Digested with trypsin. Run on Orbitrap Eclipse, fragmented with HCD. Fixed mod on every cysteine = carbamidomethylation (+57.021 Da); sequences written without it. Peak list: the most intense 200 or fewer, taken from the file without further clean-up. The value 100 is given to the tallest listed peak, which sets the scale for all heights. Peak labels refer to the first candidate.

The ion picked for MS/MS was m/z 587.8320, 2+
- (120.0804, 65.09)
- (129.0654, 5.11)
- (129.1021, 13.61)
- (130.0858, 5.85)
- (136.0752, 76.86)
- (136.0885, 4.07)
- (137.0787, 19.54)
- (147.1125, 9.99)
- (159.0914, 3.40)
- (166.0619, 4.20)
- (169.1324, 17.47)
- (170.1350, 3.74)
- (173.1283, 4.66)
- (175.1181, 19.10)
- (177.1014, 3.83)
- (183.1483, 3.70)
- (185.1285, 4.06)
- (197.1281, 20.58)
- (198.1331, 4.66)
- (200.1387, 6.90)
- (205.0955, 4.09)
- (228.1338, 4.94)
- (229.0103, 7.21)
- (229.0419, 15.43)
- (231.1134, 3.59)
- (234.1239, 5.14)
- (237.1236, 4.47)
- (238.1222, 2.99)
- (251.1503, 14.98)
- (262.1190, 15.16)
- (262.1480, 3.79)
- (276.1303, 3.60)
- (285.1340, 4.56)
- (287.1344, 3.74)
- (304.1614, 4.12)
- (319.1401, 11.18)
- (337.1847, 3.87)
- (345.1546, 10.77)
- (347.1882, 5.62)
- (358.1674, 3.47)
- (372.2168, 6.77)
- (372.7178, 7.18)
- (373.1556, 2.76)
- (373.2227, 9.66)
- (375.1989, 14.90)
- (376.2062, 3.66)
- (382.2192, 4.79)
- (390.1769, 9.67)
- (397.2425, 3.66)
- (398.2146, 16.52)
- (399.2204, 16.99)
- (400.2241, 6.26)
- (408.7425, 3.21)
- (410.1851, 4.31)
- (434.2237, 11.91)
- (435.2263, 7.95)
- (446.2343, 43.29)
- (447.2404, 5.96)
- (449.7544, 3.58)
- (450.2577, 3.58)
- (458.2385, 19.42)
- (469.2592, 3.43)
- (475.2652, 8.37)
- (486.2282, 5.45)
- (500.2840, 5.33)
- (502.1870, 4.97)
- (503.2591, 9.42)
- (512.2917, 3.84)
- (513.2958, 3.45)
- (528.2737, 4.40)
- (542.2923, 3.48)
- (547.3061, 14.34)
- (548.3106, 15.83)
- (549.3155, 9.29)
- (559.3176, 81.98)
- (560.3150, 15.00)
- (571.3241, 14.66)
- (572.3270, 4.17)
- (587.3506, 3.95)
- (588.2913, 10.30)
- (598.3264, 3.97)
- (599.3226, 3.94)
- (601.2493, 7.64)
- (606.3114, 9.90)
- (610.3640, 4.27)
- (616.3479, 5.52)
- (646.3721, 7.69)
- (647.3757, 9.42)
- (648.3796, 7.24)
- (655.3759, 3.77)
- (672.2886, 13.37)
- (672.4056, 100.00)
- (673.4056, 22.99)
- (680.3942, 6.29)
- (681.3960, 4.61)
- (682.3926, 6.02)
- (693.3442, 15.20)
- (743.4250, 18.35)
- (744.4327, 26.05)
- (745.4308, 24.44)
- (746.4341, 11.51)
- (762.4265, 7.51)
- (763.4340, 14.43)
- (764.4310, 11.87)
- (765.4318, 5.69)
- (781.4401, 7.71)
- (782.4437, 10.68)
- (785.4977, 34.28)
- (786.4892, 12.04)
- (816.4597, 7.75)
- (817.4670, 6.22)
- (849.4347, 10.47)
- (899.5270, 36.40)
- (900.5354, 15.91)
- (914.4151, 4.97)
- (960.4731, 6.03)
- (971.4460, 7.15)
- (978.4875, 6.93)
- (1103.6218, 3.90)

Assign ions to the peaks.
y6 672.4056; y5 559.3176; imm F 120.0804; y4 446.2343; y8 899.5270; y7 785.4977; y6 isotope 673.4056; y1 175.1181; y8 isotope 900.5354; int FN 262.1190; y3 375.1989; int GFN 319.1401; b8-H2O 782.4437; b4 390.1769; b5 503.2591; a5 475.2652; int NL-CO 200.1387; y4 isotope 447.2404; b6 616.3479; b5-NH3 486.2282; int FN-CO 234.1239; b2 129.0654; int NL 228.1338; y2 304.1614; int GF 205.0955; int LA 185.1285; b6-H2O 598.3264; b6-NH3 599.3226; y10 1103.6218; int GF-CO 177.1014; y6-NH3 655.3759; y2-NH3 287.1344; y3 isotope 376.2062; b3 276.1303; y5-NH3 542.2923; y3-NH3 358.1674; b4-NH3 373.1556

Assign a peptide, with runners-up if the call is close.
1) AGFNLLLAAER (prob. 0.99)
Likely also present: IHFPLATYAPVISAEK (3+, m/z 586.33): y1 147.1125; b2 251.1503; b3 398.2146; y4 434.2237; y5 547.3061; y6 646.3721; y7 743.4250